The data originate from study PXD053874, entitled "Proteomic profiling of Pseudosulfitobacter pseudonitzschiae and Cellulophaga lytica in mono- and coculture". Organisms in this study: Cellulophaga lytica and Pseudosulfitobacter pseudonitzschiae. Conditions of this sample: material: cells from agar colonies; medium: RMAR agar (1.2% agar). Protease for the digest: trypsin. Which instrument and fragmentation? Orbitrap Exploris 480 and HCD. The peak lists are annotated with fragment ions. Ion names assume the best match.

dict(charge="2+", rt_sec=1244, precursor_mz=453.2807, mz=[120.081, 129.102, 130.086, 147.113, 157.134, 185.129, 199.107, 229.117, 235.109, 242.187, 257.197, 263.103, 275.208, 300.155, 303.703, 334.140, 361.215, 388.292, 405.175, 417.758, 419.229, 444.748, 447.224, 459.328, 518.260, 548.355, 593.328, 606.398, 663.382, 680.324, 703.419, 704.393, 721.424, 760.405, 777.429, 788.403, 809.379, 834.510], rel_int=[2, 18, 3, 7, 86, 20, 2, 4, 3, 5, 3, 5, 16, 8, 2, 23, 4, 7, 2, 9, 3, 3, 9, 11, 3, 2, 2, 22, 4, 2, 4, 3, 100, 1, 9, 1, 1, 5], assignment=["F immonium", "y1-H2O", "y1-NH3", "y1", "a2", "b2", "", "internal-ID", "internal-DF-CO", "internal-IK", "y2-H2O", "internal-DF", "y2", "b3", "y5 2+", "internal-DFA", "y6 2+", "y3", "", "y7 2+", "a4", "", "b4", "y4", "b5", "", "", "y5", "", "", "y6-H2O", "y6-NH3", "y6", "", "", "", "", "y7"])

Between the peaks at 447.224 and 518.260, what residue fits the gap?
gap=71.036; residue=alanine (A); residue mass=71.037

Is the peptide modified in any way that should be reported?
None to report.

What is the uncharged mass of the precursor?
A neutral mass of 904.547 Da follows from (m/z − 1.00728) × 2.

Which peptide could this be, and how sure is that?
AIDFAIKK (90%)

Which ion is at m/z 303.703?
The ion at m/z 303.703 is y5 2+, corresponding to the last 5 residues (FAIKK), charge 2+.

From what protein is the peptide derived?
Acetyl-coenzyme A carboxylase carboxyl transferase subunit beta (accD, F0RB84, Cellulophaga lytica), residues 147 to 154.

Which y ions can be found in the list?
y1, y2, y3, y4, y5, y6 and y7.